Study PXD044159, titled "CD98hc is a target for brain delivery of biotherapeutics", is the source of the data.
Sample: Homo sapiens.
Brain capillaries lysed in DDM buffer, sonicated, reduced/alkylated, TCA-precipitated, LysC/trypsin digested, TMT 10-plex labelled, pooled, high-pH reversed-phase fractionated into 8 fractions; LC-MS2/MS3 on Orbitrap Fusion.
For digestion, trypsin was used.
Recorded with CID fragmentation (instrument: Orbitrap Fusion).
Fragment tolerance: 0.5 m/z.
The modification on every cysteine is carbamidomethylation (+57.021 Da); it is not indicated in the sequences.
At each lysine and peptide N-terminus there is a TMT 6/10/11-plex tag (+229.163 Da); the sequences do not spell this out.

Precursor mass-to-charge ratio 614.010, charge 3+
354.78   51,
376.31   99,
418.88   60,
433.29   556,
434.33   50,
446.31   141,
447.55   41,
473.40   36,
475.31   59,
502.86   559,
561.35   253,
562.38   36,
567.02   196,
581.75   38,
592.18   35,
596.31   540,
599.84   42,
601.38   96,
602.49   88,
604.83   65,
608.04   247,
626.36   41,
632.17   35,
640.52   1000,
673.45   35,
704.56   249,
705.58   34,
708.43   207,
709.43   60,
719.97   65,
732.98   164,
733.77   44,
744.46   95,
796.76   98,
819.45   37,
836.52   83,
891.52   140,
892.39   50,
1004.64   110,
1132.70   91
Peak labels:
ion	m/z
y1 +K	376.31
y2 +G	433.29
y3 +Q	561.35
y4 +F	708.43
y4^2	354.78
y5 +Q	836.52
y5^2	418.88
y6^2 +L	475.31
b4	673.45
b5 +A	744.46
b6 +F	891.52
b6^2	446.31
b7 +L	1004.64
b7^2	502.86
b8 +Q	1132.70
b8^2	567.02
b9^2 +F	640.52
b10^2 +Q	704.56
b11^2 +G	732.98
y5-17	819.45
prec-18^3	608.04
y2 M+1	434.33
y3 M+1	562.38
y4 M+1	709.43
b6 M+1	892.39
Likeliest peptide: MPSQAFLQFQGK
ID confidence: 0.99
Mods: only the fixed ones
Chemical formula: C79[13C]8H136N18[15N]2O21S
Theoretical neutral mass: 1839.0119 Da
Backbone bonds with an ion: 8 of 11
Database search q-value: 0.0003
Species: Homo sapiens
Observed mass: 1839.008 Da
Residues whose order the peaks leave open: M1-Q4